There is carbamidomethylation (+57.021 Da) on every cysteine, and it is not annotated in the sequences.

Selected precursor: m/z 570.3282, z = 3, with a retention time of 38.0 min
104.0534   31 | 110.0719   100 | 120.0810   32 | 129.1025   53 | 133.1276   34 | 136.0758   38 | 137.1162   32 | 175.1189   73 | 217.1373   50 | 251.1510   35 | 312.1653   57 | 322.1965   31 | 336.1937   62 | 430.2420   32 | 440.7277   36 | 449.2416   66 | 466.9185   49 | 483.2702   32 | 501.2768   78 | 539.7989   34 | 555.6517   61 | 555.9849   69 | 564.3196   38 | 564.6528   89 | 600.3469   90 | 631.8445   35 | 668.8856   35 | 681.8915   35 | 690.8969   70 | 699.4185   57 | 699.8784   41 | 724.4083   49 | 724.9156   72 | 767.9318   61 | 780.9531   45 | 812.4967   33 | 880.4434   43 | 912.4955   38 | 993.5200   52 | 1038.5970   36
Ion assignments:
600.35	y6
564.65	prec-NH3^3+
501.28	y5
175.12	y1
724.92	y13-NH3^2+ isotope
690.90	b12^2+
449.24	b7^2+
336.19	b5^2+
767.93	b14^2+
699.42	y7
312.17	y3-NH3
993.52	b8-NH3
217.14	a2
724.41	y13-NH3^2+
780.95	y14-NH3^2+
880.44	b7-NH3
564.32	prec-H2O^3+
440.73	b7-NH3^2+
1038.60	y10
681.89	b12-H2O^2+
812.50	y8
430.24	y4
483.27	y5-H2O
104.05	imm. M
Proposed peptides:
* MLNRRPEIVVATPGR 99%
Mods: none
Formula: C73H129N25O20S
Monoisotopic mass: 1707.9566 Da
Backbone bonds with an ion: 8 of 14
From protein: ATP-dependent RNA helicase DDX24 (DDX24, Q9GZR7)
Residues: 433-447
Organism: Homo sapiens
Neutral mass: 1707.963 Da
Order not shown by the fragments: M1-R5, P6-E7, P13-G14

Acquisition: The material is from Homo sapiens. Protein digestion was performed with trypsin. Fragmented using HCD.